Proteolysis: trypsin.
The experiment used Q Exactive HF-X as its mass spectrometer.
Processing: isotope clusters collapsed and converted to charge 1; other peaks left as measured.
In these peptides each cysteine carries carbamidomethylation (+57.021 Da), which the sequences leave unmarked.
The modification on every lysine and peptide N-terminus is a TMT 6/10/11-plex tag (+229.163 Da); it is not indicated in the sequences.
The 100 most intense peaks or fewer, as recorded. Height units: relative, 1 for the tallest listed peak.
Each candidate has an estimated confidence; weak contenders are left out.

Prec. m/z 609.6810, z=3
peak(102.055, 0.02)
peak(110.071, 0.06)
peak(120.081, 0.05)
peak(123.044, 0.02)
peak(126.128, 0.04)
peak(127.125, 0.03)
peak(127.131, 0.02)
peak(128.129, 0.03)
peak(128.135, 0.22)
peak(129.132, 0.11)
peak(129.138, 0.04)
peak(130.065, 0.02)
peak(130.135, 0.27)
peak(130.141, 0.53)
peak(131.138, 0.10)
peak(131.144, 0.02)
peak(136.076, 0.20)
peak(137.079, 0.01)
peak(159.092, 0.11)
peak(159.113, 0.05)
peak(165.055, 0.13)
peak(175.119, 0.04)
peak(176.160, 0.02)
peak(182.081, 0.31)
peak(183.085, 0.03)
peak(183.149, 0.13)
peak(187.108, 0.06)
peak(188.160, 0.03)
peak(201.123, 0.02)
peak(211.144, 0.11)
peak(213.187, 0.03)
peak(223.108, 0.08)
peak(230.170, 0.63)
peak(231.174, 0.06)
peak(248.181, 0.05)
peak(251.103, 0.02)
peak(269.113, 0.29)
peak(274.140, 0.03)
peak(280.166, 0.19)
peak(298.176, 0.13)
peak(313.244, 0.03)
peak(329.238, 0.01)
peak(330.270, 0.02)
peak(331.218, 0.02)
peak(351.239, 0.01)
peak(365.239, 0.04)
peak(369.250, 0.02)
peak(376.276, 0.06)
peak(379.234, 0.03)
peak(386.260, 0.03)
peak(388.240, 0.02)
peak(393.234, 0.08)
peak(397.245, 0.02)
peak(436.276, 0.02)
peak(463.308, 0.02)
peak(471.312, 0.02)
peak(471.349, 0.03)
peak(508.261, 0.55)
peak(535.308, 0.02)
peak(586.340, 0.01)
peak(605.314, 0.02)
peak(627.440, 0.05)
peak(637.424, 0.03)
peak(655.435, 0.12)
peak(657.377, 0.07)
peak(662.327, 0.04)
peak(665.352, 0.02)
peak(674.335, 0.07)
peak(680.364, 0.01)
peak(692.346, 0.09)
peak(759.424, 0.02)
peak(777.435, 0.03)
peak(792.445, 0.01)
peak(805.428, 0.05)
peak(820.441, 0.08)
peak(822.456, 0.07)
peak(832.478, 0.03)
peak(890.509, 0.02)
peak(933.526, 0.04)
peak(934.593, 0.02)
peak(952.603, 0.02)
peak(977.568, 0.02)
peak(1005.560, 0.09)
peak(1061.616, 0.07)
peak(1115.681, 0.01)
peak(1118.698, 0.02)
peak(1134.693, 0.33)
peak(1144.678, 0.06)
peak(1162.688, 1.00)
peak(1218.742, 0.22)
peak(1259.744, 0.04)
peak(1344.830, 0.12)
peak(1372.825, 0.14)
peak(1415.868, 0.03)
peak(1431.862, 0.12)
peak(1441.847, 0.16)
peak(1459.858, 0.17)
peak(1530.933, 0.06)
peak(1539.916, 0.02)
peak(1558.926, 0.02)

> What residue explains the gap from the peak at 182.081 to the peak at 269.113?
The peaks are 87.032 apart, matching serine (S) with residue mass 87.032.

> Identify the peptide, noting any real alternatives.
YDPSLKPLSVSY (prob. 99%)

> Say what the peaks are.
182.08 is y1+, 269.11 is y2+, 665.35 is y6+, 393.23 is b1+, 508.26 is b2+, 605.31 is b3+, 692.35 is b4+, 805.43 is b5+, 1162.69 is b6+, 1259.74 is b7+, 1372.83 is b8+, 1459.86 is b9+, 1558.93 is b10+, 251.10 is y2-H2O+, 674.34 is b4-H2O+, 1144.68 is b6-H2O+, 1441.85 is b9-H2O+, 365.24 is a1+, 777.44 is a5+, 1134.69 is a6+, 1344.83 is a8+, 1431.86 is a9+, 1530.93 is a10+, 159.11 is int(SV-CO), 183.15 is int(PL-CO), 187.11 is int(SV), 201.12 is int(SL), 211.14 is int(PL), 274.14 is int(SVS), 280.17 is int(PSL-H2O), 298.18 is int(PSL), 397.25 is int(PLSV), 471.35 is int(LK), 655.44 is int(PSLK), 136.08 is imm Y, 230.17 is tag ion, 126.13 is tag reporter, 127.13 is tag reporter, 127.13 is tag reporter, 128.13 is tag reporter, 128.14 is tag reporter, 129.13 is tag reporter, 129.14 is tag reporter, 130.14 is tag reporter, 130.14 is tag reporter, 131.14 is tag reporter, 131.14 is tag reporter, 137.08 is imm Y isotope, 183.09 is y1+ isotope, 231.17 is tag ion isotope

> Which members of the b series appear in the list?
b1, b2, b3, b4, b5, b6, b7, b8, b9 and b10.

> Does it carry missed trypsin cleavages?
Zero.